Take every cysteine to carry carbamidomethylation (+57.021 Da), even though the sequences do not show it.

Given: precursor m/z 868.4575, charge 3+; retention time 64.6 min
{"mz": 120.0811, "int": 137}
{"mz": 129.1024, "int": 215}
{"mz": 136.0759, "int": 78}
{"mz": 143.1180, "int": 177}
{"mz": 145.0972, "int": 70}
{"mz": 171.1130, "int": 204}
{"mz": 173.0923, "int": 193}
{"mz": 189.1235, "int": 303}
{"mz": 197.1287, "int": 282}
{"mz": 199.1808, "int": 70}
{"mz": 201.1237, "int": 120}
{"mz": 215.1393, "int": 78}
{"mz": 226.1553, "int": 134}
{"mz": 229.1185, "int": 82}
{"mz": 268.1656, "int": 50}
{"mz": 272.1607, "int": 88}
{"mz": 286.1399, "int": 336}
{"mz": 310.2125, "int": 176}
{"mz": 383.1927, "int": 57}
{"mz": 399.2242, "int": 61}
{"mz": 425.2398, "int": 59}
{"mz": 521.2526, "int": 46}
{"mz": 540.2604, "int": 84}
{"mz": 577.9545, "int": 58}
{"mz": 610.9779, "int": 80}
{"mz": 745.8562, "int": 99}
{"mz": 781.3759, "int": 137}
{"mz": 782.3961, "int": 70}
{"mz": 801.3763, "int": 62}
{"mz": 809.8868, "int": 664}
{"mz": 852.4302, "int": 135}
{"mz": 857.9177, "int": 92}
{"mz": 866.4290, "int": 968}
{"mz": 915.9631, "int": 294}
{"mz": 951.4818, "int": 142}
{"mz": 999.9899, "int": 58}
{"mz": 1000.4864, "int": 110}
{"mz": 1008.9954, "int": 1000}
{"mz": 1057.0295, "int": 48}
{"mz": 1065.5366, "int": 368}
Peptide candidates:
  KPGMTRDDLFNTNAGIVADLITAVA (prob. 0.90)
Precursor error: +3.1 ppm
Measured neutral mass: 2602.351 Da
Order taken from the database: K1-P2, G3-N13, I21-A23, V24-A25
Peaks accounted for:
imm F	120.08
internal TA-CO	145.10
y2-H2O	171.11
internal TA	173.09
y2	189.12
internal IT-H2O	197.13
internal DL-CO	201.12
internal IT	215.14
b2	226.16
internal DL	229.12
internal TAV	272.16
internal VAD	286.14
internal IVAD	399.22
b13²⁺	745.86
b14²⁺	781.38
b15-NH3²⁺	801.38
b15²⁺	809.89
b16-NH3²⁺	857.92
b16²⁺	866.43
b17²⁺	915.96
b18²⁺	951.48
b19-H2O²⁺	999.99
b19-NH3²⁺	1000.49
b19²⁺	1009.00
b20-NH3²⁺	1057.03
b20²⁺	1065.54

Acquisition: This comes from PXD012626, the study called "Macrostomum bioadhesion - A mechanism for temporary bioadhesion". The sample is from Macrostomum lignano. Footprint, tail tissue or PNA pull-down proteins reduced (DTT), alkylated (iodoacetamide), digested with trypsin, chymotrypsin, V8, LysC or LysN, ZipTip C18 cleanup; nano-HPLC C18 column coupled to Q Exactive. Sample details: strain: DV1; material: tail tissue; extract: deglycosylated. Digest: Lys-N. Instrument: Q Exactive, HCD.